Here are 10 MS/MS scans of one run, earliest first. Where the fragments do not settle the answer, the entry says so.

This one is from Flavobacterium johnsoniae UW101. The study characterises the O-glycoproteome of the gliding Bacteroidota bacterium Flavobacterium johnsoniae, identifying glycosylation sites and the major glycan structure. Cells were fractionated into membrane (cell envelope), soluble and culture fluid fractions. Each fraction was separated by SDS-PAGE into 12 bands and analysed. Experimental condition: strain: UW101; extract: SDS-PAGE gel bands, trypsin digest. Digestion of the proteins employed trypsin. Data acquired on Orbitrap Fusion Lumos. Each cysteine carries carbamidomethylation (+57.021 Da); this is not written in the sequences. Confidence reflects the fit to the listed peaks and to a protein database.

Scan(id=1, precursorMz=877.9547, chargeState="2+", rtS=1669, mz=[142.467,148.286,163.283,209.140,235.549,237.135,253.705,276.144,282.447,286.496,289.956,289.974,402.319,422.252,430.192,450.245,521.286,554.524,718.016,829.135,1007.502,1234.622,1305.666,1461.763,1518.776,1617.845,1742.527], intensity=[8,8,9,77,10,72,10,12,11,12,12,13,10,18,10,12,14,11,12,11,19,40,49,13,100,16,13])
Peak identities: a2 at 209.14; b2 at 237.14; b3-H2O at 276.14; a5 at 422.25; b5 at 450.25; b6 at 521.29; y9 at 1007.50; y12 at 1234.62; y13 at 1305.67; y15 at 1461.76; y16 at 1518.78; y17 at 1617.85
Plausible peptides:
- HVGGVAGGISEESSIVTR (highly likely, 90%)
Modified residues: none
Formula: C73H123N23O27
Error: -0.6 ppm
Source protein: DNA-directed RNA polymerase subunit beta' (rpoC, A5FIJ4)
Protein positions: 951-968
Peptide ends: one end was not made by the enzyme

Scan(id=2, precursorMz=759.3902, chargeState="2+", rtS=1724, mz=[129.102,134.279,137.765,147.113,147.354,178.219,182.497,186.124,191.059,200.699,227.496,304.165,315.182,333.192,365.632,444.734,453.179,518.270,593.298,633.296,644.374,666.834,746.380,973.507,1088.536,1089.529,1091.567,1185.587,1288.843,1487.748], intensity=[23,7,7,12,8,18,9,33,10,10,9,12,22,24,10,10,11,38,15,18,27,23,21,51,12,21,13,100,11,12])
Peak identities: b2 at 186.12; b3-H2O at 315.18; b3 at 333.19; y5 at 518.27; y12^2 at 593.30; y6 at 633.30; y13^2 at 666.83; y7 at 746.38; y10 at 973.51; y11 at 1088.54; y12 at 1185.59
Plausible peptides:
- GKFPDGGLIN(deam)GATNR (almost certain, 99%)
Modified residues: deamidation on N10
Formula: C65H104N20O22
Error: +1.6 ppm
Source protein: Two component regulator three Y domain protein (Fjoh_0602, A5FMD2)
Protein positions: 557-571

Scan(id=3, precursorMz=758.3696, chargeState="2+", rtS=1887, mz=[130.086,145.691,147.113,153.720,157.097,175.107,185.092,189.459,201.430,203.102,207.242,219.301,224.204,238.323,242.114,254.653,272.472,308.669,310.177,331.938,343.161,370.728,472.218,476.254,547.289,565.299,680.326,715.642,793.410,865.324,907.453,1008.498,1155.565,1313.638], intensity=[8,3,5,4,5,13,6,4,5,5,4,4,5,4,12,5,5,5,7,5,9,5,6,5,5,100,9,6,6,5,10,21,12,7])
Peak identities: y1-NH3 at 130.09; y1 at 147.11; a2 at 175.11; b2-H2O at 185.09; b2 at 203.10; b3-H2O at 242.11; y2 at 310.18; b4-H2O at 343.16; int. FTNL at 476.25; y5-H2O at 547.29; y5 at 565.30; y6 at 680.33; y7 at 793.41; y8 at 907.45; y9 at 1008.50; y10 at 1155.57; y12 at 1313.64
Plausible peptides:
- TTGTFTNLDPGTYK (almost certain, 99%)
Modified residues: none
Formula: C67H102N16O24
Error: -0.4 ppm
Source protein: SprB (sprB, A1E5U5)
Peptide ends: one end was not made by the enzyme

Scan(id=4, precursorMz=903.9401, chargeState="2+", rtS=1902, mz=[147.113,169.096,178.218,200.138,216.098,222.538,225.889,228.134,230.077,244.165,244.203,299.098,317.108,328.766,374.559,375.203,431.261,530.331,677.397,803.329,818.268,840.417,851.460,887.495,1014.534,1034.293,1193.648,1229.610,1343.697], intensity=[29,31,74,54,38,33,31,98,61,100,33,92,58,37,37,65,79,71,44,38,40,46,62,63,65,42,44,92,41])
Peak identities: y1 at 147.11; b2 at 230.08; y2 at 244.17; b3-H2O at 299.10; b3 at 317.11; y7 at 851.46; y8 at 1014.53; y10 at 1229.61
Plausible peptides:
- DNSFLTNYYTNTKPK picked at isotope +1 (almost certain, 99%)
Modified residues: none
Formula: C81H120N20O27
Source protein: Hypothetical lipoprotein (Fjoh_4327, A5FBT1)
Protein positions: 261-275

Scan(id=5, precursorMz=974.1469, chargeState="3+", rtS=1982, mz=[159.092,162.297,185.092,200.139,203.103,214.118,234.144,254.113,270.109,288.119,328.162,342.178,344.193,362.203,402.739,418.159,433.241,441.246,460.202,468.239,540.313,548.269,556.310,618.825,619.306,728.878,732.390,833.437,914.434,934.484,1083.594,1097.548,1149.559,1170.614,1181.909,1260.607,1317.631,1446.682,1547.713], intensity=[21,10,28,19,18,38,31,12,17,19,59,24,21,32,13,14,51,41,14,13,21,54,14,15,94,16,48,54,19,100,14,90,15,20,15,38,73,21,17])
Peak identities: int. TT-H2O at 185.09; int. TT at 203.10; b2 at 214.12; y2 at 234.14; int. TEG-H2O at 270.11; int. TEG at 288.12; b3 at 328.16; int. NNI at 342.18; y3-H2O at 344.19; y3 at 362.20; y4 at 433.24; b4 at 441.25; b5 at 540.31; y5 at 548.27; y6 at 619.31; y7 at 732.39; y8 at 833.44; y9 at 934.48; y10 at 1097.55; b11 at 1170.61; y11 at 1260.61; y12 at 1317.63; y13 at 1446.68; y14 at 1547.71
Plausible peptides:
- VNNIVKN(deam)NVSSTTTEGYYTTLADAQSK picked at isotope +1 (about even, 50%)
- VNNIVKNN(deam)VSSTTTEGYYTTLADAQSK picked at isotope +1 (about even, 40%)
Source protein: T9SS type B sorting domain-containing protein (Fjoh_4934, A5FA40)
Protein positions: 383-409

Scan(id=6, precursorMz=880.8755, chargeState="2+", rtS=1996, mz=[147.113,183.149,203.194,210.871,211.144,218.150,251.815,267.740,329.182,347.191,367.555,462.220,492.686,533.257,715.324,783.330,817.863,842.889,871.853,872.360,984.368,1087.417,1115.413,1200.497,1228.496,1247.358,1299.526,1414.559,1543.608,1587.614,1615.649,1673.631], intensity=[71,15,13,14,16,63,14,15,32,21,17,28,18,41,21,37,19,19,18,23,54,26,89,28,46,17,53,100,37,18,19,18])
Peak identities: y1 at 147.11; y2 at 218.15; y3-H2O at 329.18; y3 at 347.19; y4 at 462.22; b7^2 at 492.69; y5 at 533.26; y11^2 at 715.32; precursor-NH3^2 at 872.36; b7 at 984.37; a8 at 1087.42; b8 at 1115.41; a9 at 1200.50; b9 at 1228.50; b10 at 1299.53; b11 at 1414.56; b12 at 1543.61
Plausible peptides:
- DSERDYW(diox)MIADEAK (highly likely, 85%)
Modified residues: dioxidation on W7
Formula: C74H109N19O29S
Error: +0.3 ppm
Source protein: ATP-dependent Clp protease proteolytic subunit (clpP, A5FJ87)
Protein positions: 199-212

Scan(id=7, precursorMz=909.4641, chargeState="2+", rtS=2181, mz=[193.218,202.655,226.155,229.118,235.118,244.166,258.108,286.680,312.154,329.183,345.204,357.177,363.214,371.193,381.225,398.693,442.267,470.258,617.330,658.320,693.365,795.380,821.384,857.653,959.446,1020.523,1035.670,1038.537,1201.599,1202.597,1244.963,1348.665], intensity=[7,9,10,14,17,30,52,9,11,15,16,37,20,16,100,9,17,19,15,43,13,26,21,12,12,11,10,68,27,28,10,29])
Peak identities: y2-H2O at 226.16; int. EV at 229.12; int. HP at 235.12; y2 at 244.17; b3 at 258.11; a4 at 329.18; b4 at 357.18; y3-H2O at 363.21; y3 at 381.23; a5 at 442.27; b5 at 470.26; b6 at 617.33; int. PTAIGW(diox) at 658.32; y9-H2O at 1020.52; y9 at 1038.54; y10 at 1201.60; y10 13C at 1202.60; y11 at 1348.67
Plausible peptides:
- GAEVLFYPTAIGW(diox)HPK (less likely, 35%)

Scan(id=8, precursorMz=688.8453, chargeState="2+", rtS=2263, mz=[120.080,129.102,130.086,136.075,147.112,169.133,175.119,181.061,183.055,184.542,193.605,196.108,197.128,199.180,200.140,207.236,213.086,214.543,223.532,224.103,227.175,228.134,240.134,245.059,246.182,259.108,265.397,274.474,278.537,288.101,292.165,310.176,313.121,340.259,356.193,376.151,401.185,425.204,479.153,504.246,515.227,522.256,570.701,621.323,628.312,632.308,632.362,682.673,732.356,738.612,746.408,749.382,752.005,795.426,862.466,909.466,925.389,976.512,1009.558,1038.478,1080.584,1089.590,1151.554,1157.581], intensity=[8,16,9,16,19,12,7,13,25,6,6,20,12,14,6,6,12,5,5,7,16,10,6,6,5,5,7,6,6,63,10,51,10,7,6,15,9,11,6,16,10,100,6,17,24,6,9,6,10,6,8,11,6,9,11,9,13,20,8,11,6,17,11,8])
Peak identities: y1-H2O at 129.10; y1-NH3 at 130.09; Y immonium at 136.08; y1 at 147.11; int. VP-CO at 169.13; int. VP at 197.13; int. IN-CO at 200.14; int. PD at 213.09; int. IN at 228.13; b2 at 288.10; y2-H2O at 292.17; y2 at 310.18; int. NLQ at 356.19; int. PDY at 376.15; b3 at 401.19; y3 at 425.20; y4-H2O at 504.25; b4 at 515.23; y4 at 522.26; y5 at 621.32; b5 at 628.31; y6-NH3 at 732.36; y6 at 749.38; y7 at 862.47; y8 at 976.51; y9 at 1089.59
Plausible peptides:
- (ac)-NMINLQVPDYK (highly likely, 90%)
Modified residues: acetylation on the N-terminus
Formula: C61H97N15O19S
Error: -3.3 ppm
Source protein: YD repeat protein (Fjoh_0606, A5FMC0)
Protein positions: 1975-1985

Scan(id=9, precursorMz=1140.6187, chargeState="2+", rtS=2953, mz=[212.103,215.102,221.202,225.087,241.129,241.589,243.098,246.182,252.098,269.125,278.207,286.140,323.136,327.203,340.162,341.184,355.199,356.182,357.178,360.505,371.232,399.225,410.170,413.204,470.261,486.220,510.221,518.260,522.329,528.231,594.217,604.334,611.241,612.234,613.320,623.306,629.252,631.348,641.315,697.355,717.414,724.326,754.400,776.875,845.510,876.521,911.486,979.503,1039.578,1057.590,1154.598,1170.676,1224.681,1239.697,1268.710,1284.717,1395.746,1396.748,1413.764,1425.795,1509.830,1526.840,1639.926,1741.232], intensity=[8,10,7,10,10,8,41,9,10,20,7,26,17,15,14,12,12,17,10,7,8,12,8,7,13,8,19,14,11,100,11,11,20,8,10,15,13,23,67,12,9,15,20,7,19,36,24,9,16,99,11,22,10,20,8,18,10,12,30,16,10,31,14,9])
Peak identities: a2 at 215.10; b2-H2O at 225.09; b2 at 243.10; int. LGD at 286.14; int. PDK at 341.18; b3 at 356.18; int. LEN at 357.18; int. LGDL at 399.23; b4 at 413.20; int. LLEN at 470.26; b5-H2O at 510.22; b5 at 528.23; y5 at 604.33; a6 at 613.32; b6-H2O at 623.31; b6 at 641.32; int. PDKLNE at 697.36; y6 at 717.41; b7 at 754.40; y7 at 845.51; y9-H2O at 1039.58; y9 at 1057.59; y10 at 1170.68; y11 at 1284.72; y12-H2O at 1395.75; y12-H2O 13C at 1396.75; y12 at 1413.76; y13-NH3 at 1509.83; y13 at 1526.84; y14 at 1639.93
Plausible peptides:
- (ac)-AELGDLLLENIPDKLNETLK (highly likely, 85%)
Modified residues: acetylation on the N-terminus
Formula: C101H170N24O35
Error: -1.4 ppm
Source protein: Gingipain domain-containing protein (Fjoh_1556, A5FJM8)
Protein positions: 90-109

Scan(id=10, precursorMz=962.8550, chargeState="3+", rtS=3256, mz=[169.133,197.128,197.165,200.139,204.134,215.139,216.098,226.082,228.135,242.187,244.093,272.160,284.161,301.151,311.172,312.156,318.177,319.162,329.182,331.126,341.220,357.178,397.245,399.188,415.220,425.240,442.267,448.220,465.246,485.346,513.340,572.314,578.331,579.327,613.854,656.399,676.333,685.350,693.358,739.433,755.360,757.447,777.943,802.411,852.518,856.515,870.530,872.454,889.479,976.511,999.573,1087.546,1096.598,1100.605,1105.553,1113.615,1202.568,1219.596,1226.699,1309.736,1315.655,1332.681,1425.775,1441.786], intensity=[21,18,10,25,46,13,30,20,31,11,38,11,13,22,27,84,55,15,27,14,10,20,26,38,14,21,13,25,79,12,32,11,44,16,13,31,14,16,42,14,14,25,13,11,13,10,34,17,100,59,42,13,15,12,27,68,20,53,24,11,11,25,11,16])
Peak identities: int. PV-CO at 169.13; int. PV at 197.13; int. NL-CO at 200.14; y2 at 204.13; int. TI at 215.14; int. TN at 216.10; int. EN-H2O at 226.08; int. NL at 228.14; b2 at 242.19; int. EN at 244.09; int. LSA at 272.16; int. SPV at 284.16; y3-NH3 at 301.15; int. NLT-H2O at 311.17; int. PVD at 312.16; y3 at 318.18; int. NLT at 329.18; int. NES at 331.13; int. NLL at 341.22; int. IEN at 357.18; int. SPVD at 399.19; int. SALE(me) at 415.22; int. PVDI at 425.24; int. LTNL at 442.27; y4-NH3 at 448.22; y4 at 465.25; a5 at 485.35; b5 at 513.34; y5 at 578.33; b11^2 at 613.85; b6 at 656.40; y6-NH3 at 676.33; y6 at 693.36; b7-H2O at 739.43; b7 at 757.45; b14^2 at 777.94; b8-H2O at 852.52; b8 at 870.53; y8-NH3 at 872.45; y8 at 889.48; y9 at 976.51; b9 at 999.57; y10-H2O at 1087.55; b10-NH3 at 1096.60; y10 at 1105.55; b10 at 1113.62; y11-NH3 at 1202.57; y11 at 1219.60; b11 at 1226.70; b12-H2O at 1309.74; y12-NH3 at 1315.66; y12 at 1332.68; b13 at 1441.79
Plausible peptides:
- KLSALE(me)TIENLTNLLNESPVDIFNGK (highly likely, 90%)
Modified residues: methylation on E6
Formula: C128H212N32O43
Error: +1.6 ppm
Source protein: Hypothetical lipoprotein (Fjoh_1698, A5FJ83)
Protein positions: 84-109